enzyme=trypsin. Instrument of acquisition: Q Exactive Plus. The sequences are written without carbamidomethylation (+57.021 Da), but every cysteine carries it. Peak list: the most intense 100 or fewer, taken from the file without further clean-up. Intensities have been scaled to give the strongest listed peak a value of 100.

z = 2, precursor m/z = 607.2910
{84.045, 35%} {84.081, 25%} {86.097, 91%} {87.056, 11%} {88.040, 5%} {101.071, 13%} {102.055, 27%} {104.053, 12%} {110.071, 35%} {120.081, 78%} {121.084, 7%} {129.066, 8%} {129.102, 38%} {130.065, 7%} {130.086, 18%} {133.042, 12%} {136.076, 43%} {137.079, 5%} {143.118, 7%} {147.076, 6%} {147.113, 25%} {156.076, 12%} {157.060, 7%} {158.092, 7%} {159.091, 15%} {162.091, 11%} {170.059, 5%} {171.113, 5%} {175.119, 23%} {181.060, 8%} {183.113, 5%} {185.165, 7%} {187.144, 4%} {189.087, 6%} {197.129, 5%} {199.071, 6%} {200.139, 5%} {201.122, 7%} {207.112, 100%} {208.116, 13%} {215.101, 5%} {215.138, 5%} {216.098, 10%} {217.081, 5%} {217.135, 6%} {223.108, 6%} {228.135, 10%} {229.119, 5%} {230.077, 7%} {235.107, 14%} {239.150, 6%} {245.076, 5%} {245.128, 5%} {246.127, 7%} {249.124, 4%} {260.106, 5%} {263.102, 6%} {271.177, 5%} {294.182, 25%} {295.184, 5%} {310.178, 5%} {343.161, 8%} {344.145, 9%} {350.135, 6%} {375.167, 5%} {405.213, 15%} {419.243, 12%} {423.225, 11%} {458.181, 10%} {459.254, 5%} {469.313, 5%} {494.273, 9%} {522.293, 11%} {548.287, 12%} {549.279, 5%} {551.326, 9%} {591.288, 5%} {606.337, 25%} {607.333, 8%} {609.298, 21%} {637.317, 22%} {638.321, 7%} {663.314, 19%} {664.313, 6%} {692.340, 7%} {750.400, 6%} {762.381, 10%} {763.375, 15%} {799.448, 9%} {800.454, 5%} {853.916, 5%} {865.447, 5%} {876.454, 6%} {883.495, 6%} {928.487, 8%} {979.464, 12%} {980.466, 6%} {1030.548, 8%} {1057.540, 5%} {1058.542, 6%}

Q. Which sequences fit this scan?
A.
1. SFDNIDVEFK (99%)

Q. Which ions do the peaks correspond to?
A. immonium E-18 at 84.05; immonium K-17 at 84.08; immonium L/I at 86.10; immonium N at 87.06; immonium D at 88.04; immonium E at 102.06; immonium F at 120.08; immonium F 13C at 121.08; y1-18 at 129.10; y1-17 at 130.09; y1 at 147.11; a2 at 207.11; a2 13C at 208.12; b2 at 235.11; y2 at 294.18; y2 13C at 295.18; DNI internal at 343.16; DVE internal at 344.15; b3 at 350.14; y3-18 at 405.21; y3 at 423.23; y4 at 522.29; y5 at 637.32; y5 13C at 638.32; y6 at 750.40; y8 at 979.46; y8 13C at 980.47

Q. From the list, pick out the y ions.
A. y1, y2, y3, y4, y5, y6 and y8.

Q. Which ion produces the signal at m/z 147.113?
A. That's y1 at m/z 147.113, in other words the last residue (K), charge 1+.

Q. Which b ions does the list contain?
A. b2 and b3.

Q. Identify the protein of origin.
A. Dynein axonemal heavy chain 17 (DNAH17, A0AC11BM36), residues 1520 to 1529 (shared; other genes: 1).